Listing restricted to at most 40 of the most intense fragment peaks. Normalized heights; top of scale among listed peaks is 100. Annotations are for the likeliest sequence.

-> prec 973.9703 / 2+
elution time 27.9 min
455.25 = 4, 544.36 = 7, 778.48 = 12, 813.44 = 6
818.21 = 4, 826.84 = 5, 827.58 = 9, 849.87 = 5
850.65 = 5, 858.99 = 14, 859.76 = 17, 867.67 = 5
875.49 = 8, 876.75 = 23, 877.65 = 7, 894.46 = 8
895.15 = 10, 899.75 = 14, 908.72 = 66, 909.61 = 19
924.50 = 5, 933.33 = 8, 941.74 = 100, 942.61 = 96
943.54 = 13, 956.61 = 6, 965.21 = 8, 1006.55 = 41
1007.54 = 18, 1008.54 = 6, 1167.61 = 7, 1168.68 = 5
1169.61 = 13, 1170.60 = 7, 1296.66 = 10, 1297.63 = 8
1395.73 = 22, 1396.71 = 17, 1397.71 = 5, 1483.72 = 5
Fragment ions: y9 at 1006.55 | y10 +Y at 1169.61 | b5 at 544.36 | b7 +SF at 778.48 | b10 +YPE at 1167.61 | b11 +E at 1296.66 | b12 +V at 1395.73 | b15^2 +SSM(ox) at 858.99 | b16^2 +V at 908.72 | b8-17 at 924.50 | prec-18^2 at 965.21 | y9 13C at 1007.54 | b10 13C at 1168.68 | y10 13C at 1170.60 | b11 13C at 1297.63 | b12 13C at 1396.71
Proposed peptide: KGETKSFYPEEVSSM(ox)VL
How sure: near certain
Mods: oxidation on M15
Elemental formula: C86H135N19O30S
Precursor error: -4.2 ppm
From protein: Heat shock cognate 71 kDa protein (HSPA8, P11142)
Position in protein: 108-124
Measured neutral mass: 1945.926 Da
Order not shown by the fragments: K1-K5, S6-F7, P9-E10, S13-M15

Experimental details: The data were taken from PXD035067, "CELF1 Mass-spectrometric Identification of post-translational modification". The sample comes from Homo sapiens. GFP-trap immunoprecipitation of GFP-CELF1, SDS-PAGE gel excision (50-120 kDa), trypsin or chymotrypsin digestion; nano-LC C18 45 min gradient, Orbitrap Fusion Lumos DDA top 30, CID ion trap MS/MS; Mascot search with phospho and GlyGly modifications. Enzyme: chymotrypsin. Spectra were acquired by CID fragmentation; the instrument was Orbitrap Fusion Lumos. The fragment scans are low resolution (about ±0.5 m/z).